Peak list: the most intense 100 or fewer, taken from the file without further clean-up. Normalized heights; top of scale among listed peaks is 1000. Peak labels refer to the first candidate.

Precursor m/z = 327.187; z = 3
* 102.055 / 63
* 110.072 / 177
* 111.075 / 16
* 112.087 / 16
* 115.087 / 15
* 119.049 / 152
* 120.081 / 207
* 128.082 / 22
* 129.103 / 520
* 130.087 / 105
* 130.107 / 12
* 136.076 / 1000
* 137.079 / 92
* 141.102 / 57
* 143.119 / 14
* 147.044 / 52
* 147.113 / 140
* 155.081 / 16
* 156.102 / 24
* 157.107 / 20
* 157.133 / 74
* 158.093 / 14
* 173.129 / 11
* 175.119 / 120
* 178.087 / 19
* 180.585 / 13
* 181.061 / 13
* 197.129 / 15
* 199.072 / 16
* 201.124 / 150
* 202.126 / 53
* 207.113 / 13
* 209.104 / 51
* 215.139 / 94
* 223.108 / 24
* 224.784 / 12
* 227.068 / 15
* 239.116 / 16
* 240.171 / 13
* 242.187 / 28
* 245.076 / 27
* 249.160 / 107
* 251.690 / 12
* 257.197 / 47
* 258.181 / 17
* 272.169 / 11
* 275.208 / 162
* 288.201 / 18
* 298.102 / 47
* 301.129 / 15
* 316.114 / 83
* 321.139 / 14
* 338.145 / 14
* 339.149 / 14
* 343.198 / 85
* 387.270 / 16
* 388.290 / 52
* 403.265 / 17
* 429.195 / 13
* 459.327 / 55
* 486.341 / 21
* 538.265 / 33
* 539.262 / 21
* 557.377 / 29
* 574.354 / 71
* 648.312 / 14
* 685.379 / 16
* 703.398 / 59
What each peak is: 147.113: y1 | 275.208: y2 | 388.290: y3 | 459.327: y4 | 574.354: y5 | 703.398: y6 | 129.103: y1-H2O | 130.087: y1-NH3 | 257.197: y2-H2O | 258.181: y2-NH3 | 685.379: y6-H2O | 343.198: y6-H2O++ | 249.160: a2 | 227.068: int ED-H2O | 242.187: int IK | 245.076: int ED | 298.102: int EDA-H2O | 316.114: int EDA | 429.195: int IEDA | 102.055: Imm-E | 136.076: Imm-Y | 130.107: y1-H2O isotope | 137.079: Imm-Y isotope
Assignment: YIEDAIKK, 99%
Mods: none | Formula: C45H74N10O14 | Theoretical neutral mass: 978.5386 Da | Intensity explained: 62% | Bonds covered: 6 of 7 | Protein: Glutamine synthetase (gln-1, Q86ZF9) | Neutral mass: 978.539 Da

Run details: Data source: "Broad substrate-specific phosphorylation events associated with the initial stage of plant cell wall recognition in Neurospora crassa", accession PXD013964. Sample origin: Neurospora crassa. Sample details: strain: FGSC 2489; genotype: wild type; medium: Vogel's salts, pre-grown on 2% sucrose; treatment: D-galacturonic acid + L-rhamnose; dose: 1 mM each; time: 2 minute. The proteins were cleaved with trypsin. Instrument for these spectra: Q Exactive.